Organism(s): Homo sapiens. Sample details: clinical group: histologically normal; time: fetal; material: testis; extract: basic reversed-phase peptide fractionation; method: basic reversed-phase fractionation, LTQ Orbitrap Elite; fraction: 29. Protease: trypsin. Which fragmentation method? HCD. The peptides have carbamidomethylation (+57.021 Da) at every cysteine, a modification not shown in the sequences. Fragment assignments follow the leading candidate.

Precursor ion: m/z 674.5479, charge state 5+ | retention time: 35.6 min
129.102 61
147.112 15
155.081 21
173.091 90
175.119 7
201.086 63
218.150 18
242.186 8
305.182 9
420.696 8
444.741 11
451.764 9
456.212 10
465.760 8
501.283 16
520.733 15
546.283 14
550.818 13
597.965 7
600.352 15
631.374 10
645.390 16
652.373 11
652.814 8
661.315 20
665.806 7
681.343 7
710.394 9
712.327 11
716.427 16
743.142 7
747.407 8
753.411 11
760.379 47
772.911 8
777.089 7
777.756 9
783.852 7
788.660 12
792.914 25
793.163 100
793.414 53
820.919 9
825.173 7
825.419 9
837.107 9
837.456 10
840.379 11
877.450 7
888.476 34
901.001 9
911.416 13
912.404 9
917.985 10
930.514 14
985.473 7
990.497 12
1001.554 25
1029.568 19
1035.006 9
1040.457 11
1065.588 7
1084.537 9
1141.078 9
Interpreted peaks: 147.112 y1 +K, 218.150 y2 +A, 546.283 y5 +AQE, 661.315 y6 +D, 760.379 y7 +V, 888.476 y8 +K, 444.741 y8^2, 1001.554 y9 +L, 501.283 y9^2, 550.818 y10^2 +V, 600.352 y11^2 +V, 772.911 y14^2 +ETD, 901.001 y16^2 +KK, 1029.568 y19^2 +SGL, 710.394 y20^3 +A, 753.411 y21^3 +E, 777.089 y22^3 +A, 201.086 b2 +AE, 912.404 b8, 1040.457 b9 +Q, 520.733 b9^2, 129.102 y1-18, 173.091 a2, 242.186 int LK
Proposed peptide: AEAERPEEQAEASGLKKETDVVLKVDAQEAK
Estimated confidence: 99%
Modifications: none
Monoisotopic mass: 3367.7107 Da
Error: -2.3 ppm
Intensity explained: 50%
Protein match: A-kinase anchor protein 12 (AKAP12, Q02952)
Residues: 1072-1102
Organism: Homo sapiens
Residues whose order the peaks leave open: A1-E2, A3-E8, S13-L15, E18-D20, A27-E29